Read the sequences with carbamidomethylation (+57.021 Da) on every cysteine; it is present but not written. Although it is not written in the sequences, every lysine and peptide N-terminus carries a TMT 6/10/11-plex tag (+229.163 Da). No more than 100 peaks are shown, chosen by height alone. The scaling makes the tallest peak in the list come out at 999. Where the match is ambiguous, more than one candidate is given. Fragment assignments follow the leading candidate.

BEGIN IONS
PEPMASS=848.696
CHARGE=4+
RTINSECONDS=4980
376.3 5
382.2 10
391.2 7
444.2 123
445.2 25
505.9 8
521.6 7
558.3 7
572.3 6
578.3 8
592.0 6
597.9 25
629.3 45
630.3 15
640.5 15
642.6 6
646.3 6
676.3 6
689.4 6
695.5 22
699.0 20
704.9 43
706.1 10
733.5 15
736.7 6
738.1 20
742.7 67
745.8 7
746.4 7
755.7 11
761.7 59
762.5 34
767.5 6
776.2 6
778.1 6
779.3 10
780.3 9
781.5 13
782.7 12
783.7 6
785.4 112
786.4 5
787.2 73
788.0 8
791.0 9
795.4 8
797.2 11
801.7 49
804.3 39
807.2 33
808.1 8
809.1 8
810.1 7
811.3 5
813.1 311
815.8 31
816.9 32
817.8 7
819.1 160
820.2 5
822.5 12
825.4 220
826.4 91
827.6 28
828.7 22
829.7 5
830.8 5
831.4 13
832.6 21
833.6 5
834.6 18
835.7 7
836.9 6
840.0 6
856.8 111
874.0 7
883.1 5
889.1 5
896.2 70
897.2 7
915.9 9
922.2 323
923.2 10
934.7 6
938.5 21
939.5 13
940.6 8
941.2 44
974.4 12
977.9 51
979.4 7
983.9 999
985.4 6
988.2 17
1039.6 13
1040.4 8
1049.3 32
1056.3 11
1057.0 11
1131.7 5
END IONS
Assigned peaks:
| m/z | ion |
|---|---|
| 444.2 | y5 |
| 445.2 | y5 13C |
| 629.3 | y7 |
| 630.3 | y7 13C |
| 785.4 | b23^3 |
| 801.7 | y17^2 |
| 819.1 | b24^3 |
| 825.4 | y9 |
| 826.4 | y9 13C |
| 856.8 | b25^3 |
| 896.2 | b17^2 |
| 922.2 | b27^3 |
| 938.5 | y10 |
| 939.5 | y10 13C |
| 983.9 | b29^3 |
Proposed peptide: EGAAPGAARPTAPNAQTPSHLGATLPVGQPVGGD - high
Mods: only the fixed ones
Matched intensity: 61%
Protein match: SHC-transforming protein 1 (SHC1, P29353)
Position in protein: 370-403
Cleavage: one end was not made by the enzyme
Residues whose order the peaks leave open: E1-T17, P18-A23, P26-V27, G28-Q29, P30-D34

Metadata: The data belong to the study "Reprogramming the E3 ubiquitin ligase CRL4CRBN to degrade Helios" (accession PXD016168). Organism(s): Homo sapiens. Sample details: run type: fraction series; strain: Jurkat; material: cells; health: T-cell acute lymphoblastic leukemia cell line; time: 4 hours; tmt channels: vehicle (DMSO) x3, ALV1 1 µM, ALV2 1 µM; fraction: 4. Protease for the digest: trypsin. Fragment spectra were generated by CID and measured on Orbitrap Fusion Lumos. Low-resolution MS/MS; allow 0.5 m/z on fragment masses.